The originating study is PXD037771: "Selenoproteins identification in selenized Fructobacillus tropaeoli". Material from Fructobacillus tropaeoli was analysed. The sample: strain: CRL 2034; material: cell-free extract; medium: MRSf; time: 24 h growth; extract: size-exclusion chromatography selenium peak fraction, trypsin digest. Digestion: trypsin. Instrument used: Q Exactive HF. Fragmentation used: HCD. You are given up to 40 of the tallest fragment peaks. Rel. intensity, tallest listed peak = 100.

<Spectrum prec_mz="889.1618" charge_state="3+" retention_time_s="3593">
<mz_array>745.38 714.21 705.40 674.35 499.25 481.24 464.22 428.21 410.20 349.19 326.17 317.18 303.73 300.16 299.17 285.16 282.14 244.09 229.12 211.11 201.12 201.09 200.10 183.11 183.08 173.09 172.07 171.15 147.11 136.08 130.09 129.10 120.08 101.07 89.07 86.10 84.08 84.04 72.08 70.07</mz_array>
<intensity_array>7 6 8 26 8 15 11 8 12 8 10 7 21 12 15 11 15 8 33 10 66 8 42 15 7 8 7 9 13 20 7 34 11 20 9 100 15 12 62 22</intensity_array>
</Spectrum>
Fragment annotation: 70.07 = immonium P, 72.08 = immonium V, 84.04 = immonium E-H2O, 84.08 = immonium K-NH3, 86.10 = immonium L/I, 101.07 = immonium Q, 129.10 = y1-H2O, 130.09 = y1-NH3, 147.11 = y1, 200.10 = internal AQ, 201.12 = a2, 211.11 = b2-H2O, 229.12 = b2, 244.09 = internal AGD, 282.14 = b3-H2O, 299.17 = internal VAQ, 300.16 = b3, 326.17 = internal PID, 349.19 = y3, 410.20 = b4-H2O, 428.21 = b4, 464.22 = y4, 481.24 = b5-H2O, 499.25 = b5, 674.35 = y6, 745.38 = y7
Possible identities: {"EVAQAQGLAAAGDKIVVVTVAPIDMAK": 0.90}
Mods: none
Error: +4.3 ppm
Matched intensity: 80%
Cleavages seen: 9 of 26
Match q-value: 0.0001
Protein match: Pyruvate kinase (FTRO_0020520, A0A3F3GXP2)
Protein's organism: Fructobacillus tropaeoli
Order not fixed by the main ion series: E1-V2, Q6-V20, P22-I23, M25-A26